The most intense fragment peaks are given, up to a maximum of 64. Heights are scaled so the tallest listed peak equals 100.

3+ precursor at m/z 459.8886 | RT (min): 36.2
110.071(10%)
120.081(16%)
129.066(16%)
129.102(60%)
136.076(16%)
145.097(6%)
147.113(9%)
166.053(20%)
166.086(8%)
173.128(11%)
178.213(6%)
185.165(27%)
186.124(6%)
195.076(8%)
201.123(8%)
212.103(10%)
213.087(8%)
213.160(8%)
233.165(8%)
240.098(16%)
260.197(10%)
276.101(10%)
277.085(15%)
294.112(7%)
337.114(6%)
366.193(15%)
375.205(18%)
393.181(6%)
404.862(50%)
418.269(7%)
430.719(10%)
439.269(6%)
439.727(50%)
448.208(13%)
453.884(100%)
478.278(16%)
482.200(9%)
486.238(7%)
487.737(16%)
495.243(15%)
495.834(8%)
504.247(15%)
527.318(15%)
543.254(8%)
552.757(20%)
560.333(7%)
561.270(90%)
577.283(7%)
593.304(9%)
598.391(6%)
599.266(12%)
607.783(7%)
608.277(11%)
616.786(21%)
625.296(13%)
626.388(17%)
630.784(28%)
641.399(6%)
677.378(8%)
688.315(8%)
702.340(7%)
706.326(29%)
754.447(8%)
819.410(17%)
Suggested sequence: QQNEERDGVRF [0.99]
Formula: C56H88N20O21 | Matched intensity: 42% | Cleavages seen: 8 of 10 | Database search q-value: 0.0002 | Observed mass: 1376.644 Da
Peak identities:
| m/z | ion |
|---|---|
| 120.081 | F immonium |
| 166.086 | y(1) |
| 240.098 | b(2)-NH3 |
| 375.205 | y(6)^2 |
| 393.181 | b(6)^2 |
| 430.719 | y(7)-H2O^2 |
| 439.727 | y(7)^2 |
| 453.884 | prec-H2O^3 |
| 478.278 | y(4) |
| 482.200 | b(4)-H2O |
| 495.243 | y(8)-H2O^2 |
| 504.247 | y(8)^2 |
| 552.757 | y(9)-NH3^2 |
| 561.270 | y(9)^2 |
| 593.304 | y(5) |
| 616.786 | y(10)-NH3^2 |
| 625.296 | y(10)^2 |

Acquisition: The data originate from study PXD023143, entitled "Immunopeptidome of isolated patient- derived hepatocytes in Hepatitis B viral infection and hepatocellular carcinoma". The sample is from Homo sapiens. Sample details: extract: HLA-I bound peptides (immunoprecipitation). The analysis was done without digesting the sample with a protease. Spectra from Orbitrap Fusion Lumos, fragmentation method HCD.